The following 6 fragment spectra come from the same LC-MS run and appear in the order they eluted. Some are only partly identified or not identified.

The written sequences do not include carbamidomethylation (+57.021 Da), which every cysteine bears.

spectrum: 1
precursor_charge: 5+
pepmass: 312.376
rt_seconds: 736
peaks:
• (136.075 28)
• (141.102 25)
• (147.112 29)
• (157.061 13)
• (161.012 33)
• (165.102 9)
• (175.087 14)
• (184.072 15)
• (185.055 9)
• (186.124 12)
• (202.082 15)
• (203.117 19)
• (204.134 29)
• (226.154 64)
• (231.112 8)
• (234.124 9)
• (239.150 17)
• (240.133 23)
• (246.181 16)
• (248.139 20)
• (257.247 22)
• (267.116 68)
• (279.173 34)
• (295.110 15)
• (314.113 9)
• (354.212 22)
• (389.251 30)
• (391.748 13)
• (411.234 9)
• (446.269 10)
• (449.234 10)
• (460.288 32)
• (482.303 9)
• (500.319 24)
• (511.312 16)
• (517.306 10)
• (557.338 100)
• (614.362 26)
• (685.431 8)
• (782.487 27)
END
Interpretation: SNNFQKPKPAK[GG]GK
Confidence in the match: 0.98
Modifications: a diglycine remnant of ubiquitin on K11
Formula: C68H112N22O20
Cleavages seen: 6 of 12
Interpreted peaks:
| m/z | ion |
|---|---|
| 147.112 | y1+ |
| 184.072 | b2-H2O+ |
| 185.055 | b2-NH3+ |
| 186.124 | y2-H2O+ |
| 202.082 | b2+ |
| 204.134 | y2+ |
| 446.269 | y3+ |
| 517.306 | y4+ |
| 614.362 | y5+ |

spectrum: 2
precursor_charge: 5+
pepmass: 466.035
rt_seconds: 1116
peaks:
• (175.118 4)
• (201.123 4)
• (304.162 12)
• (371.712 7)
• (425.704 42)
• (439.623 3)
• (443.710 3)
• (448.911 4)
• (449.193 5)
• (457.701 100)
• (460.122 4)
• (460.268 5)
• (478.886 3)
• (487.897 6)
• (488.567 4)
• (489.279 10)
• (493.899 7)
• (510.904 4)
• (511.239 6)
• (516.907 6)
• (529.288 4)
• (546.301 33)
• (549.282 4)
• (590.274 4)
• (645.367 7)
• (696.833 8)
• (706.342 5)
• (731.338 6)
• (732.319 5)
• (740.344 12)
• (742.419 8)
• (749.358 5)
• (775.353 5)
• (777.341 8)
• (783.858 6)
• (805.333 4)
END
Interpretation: EVHHKNWHEVNSSPVK[GG]ER
Confidence in the match: 0.90
Modifications: a diglycine remnant of ubiquitin on K16
Formula: C100H152N34O31
Cleavages seen: 6 of 17
Interpreted peaks:
| m/z | ion |
|---|---|
| 175.118 | y1+ |
| 201.123 | a2+ |
| 304.162 | y2+ |
| 371.712 | y5++ |
| 546.301 | y3+ |
| 590.274 | b9-H2O++ |
| 645.367 | y4+ |
| 696.833 | b11-H2O++ |
| 740.344 | b12-H2O++ |
| 742.419 | y5+ |
| 749.358 | b12++ |
| 783.858 | b13-H2O++ |

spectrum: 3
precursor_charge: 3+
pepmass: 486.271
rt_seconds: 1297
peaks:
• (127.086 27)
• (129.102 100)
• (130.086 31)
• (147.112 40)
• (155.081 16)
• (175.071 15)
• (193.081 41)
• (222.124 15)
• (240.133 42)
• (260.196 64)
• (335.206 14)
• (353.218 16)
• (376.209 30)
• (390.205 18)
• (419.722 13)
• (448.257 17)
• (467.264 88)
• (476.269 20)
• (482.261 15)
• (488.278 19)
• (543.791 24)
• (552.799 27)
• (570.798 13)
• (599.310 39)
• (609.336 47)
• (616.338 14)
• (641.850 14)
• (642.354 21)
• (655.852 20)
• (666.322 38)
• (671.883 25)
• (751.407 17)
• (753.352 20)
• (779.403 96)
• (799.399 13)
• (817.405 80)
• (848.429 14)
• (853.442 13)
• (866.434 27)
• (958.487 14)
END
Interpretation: [Gln->pyro-Glu]-QKLEK[GG]EKSELK
Confidence in the match: 0.55
Alternatives: [Gln->pyro-Glu]-QKLEKEK[GG]SELK 0.45
The peaks do not settle the modification site.
Interpreted peaks under the best match:
| m/z | ion |
|---|---|
| 129.102 | y1-H2O+ |
| 130.086 | y1-NH3+ |
| 147.112 | y1+ |
| 222.124 | b2-H2O+ |
| 240.133 | b2+ |
| 260.196 | y2+ |
| 335.206 | b3-H2O+ |
| 353.218 | b3+ |
| 476.269 | y4+ |
| 482.261 | b4+ |
| 488.278 | y7++ |
| 543.791 | y8-H2O++ |
| 552.799 | y8++ |
| 599.310 | b9++ |
| 609.336 | y9++ |
| 655.852 | b10++ |
| 853.442 | b6+ |

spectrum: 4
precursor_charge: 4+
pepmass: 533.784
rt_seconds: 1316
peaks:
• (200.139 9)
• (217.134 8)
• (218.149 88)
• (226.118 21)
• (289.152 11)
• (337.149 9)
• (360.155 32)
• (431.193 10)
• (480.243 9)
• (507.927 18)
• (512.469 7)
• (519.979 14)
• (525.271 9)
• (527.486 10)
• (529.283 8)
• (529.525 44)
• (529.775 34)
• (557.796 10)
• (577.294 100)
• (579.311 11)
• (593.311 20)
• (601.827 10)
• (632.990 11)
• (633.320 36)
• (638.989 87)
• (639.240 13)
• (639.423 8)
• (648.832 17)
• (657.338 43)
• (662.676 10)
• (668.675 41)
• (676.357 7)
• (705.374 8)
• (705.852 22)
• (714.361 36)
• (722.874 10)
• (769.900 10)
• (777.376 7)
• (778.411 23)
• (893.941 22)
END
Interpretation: K[GG]SEKERIEAQNKPFDAK
Confidence in the match: 0.90
Alternatives: KSEK[GG]ERIEAQNKPFDAK 0.10
The peaks do not settle the modification site.
Modifications: a diglycine remnant of ubiquitin on K1
Formula: C91H150N28O31
Cleavages seen: 8 of 16
Interpreted peaks under the best match:
| m/z | ion |
|---|---|
| 200.139 | y2-H2O+ |
| 218.149 | y2+ |
| 289.152 | y5++ |
| 360.155 | internal-PFD |
| 431.193 | internal-PFDA |
| 480.243 | y4+ |
| 529.283 | precursor-H2O++++ |
| 529.525 | precursor-NH3++++ |
| 529.775 | precursor-NH3++++ isotope |
| 557.796 | b8++ |
| 577.294 | y5+ |
| 593.311 | b9++ |
| 638.989 | b15+++ |
| 648.832 | b10-NH3++ |
| 657.338 | b10++ |
| 662.676 | b16+++ |
| 705.852 | b11-NH3++ |
| 714.361 | b11++ |
| 769.900 | b12-NH3++ |
| 778.411 | b12++ |

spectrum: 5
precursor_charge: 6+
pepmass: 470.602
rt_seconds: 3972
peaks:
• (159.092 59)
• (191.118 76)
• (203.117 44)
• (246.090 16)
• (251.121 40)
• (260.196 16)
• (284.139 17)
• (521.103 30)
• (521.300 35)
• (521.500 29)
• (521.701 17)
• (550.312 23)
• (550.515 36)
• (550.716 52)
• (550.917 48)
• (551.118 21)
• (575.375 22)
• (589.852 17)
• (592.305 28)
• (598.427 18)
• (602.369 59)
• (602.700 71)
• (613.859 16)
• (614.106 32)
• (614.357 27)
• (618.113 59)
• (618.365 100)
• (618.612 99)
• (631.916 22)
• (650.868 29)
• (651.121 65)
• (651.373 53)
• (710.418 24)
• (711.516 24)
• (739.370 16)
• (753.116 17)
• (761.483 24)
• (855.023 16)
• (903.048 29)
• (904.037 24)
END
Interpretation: AFMNVKHWPWMKLYFKIKPLLK
Confidence in the match: 0.90
Modifications: none
Formula: C141H212N32O25S2
Cleavages seen: 7 of 21
Interpreted peaks:
| m/z | ion |
|---|---|
| 159.092 | Imm-W |
| 191.118 | a2+ |
| 260.196 | y2+ |
| 575.375 | y9++ |
| 598.427 | y5+ |
| 602.369 | y14+++ |
| 602.700 | y14+++ isotope |
| 631.916 | y10++ |
| 711.516 | y6+ |
| 761.483 | y12++ |
| 903.048 | y14++ |

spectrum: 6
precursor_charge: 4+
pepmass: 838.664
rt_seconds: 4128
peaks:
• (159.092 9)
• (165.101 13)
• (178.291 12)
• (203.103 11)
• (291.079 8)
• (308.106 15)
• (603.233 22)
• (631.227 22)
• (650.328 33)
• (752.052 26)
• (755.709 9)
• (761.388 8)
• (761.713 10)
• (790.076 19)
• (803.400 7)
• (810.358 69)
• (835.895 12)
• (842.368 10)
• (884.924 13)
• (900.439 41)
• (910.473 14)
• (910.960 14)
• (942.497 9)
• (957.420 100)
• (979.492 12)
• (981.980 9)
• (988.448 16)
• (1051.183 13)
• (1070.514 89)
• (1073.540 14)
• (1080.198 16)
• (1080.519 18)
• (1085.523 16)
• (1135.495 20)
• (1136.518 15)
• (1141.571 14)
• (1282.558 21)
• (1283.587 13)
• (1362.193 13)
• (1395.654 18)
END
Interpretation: FCADHPFLFFIHHVKTNGILFCGRFSSP
Confidence in the match: 0.90
Modifications: only the fixed ones
Formula: C158H223N41O37S2
Cleavages seen: 13 of 27
Interpreted peaks:
| m/z | ion |
|---|---|
| 203.103 | y2+ |
| 308.106 | b2+ |
| 603.233 | a5+ |
| 631.227 | b5+ |
| 650.328 | y6+ |
| 761.388 | b19+++ |
| 810.358 | y7+ |
| 884.924 | b14++ |
| 910.473 | y16++ |
| 957.420 | y8+ |
| 988.448 | b8+ |
| 1070.514 | y9+ |
| 1135.495 | b9+ |
| 1141.571 | b19++ |
| 1282.558 | b10+ |
| 1395.654 | b11+ |

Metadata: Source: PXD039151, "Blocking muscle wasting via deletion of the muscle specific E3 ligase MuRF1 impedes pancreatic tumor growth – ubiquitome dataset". organism=Mus musculus. The proteins had been digested by trypsin. MS/MS on Orbitrap Fusion Lumos, fragmentation by HCD.